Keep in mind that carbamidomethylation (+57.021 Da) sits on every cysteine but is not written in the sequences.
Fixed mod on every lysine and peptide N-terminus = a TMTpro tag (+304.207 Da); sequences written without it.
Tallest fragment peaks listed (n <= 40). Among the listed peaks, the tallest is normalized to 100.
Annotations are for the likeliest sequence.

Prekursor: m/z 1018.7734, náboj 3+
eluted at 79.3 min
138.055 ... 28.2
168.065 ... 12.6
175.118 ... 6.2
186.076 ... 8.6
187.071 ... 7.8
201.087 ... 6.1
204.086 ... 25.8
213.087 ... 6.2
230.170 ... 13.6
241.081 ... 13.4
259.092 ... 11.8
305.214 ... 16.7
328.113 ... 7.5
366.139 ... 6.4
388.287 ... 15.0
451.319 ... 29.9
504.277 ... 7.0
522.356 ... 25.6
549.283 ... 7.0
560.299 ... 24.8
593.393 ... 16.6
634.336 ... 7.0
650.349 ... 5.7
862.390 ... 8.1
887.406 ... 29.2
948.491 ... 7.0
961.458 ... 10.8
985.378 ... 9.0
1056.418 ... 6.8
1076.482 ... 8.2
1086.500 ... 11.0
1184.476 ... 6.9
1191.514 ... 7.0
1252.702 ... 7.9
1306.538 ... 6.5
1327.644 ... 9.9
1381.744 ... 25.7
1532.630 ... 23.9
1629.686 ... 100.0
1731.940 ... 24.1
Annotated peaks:
mz,ion
175.118,y1+
504.277,y4+
862.390,y7+
961.458,y8+
1076.482,y9+
1191.514,y10+
1306.538,y11+
1532.630,y13+
1629.686,y14+
985.378,b6+
1056.418,b7+
1184.476,b8+
560.299,b3-H3PO4+
887.406,b6-H3PO4+
1086.500,b8-H3PO4+
1327.644,b10-H3PO4+
187.071,internal-DA
213.087,internal-PD
328.113,internal-PDD
305.214,tag ion
What it could be:
#1 GS(ph)EPDDAQLQPPEDDDVNEDTVER	0.99
Cleavages seen: 12 of 23; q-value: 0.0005; Protein match: RELT-like protein 2 (Rell2, Q5FVJ4); Position in protein: 51-74; Order not shown by the fragments: G1-D6, L9-Q10, P12-E13, N18-D20, T21-E23

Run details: Taxon: Rattus norvegicus. Sample conditions: material: hippocampus; time: aged (70 weeks old at start); extract: phosphopeptide enrichment; tmt mix: ethanol gavage and water gavage rats; fraction: 11. For digestion, trypsin was used. Instrument of acquisition: Q Exactive HF.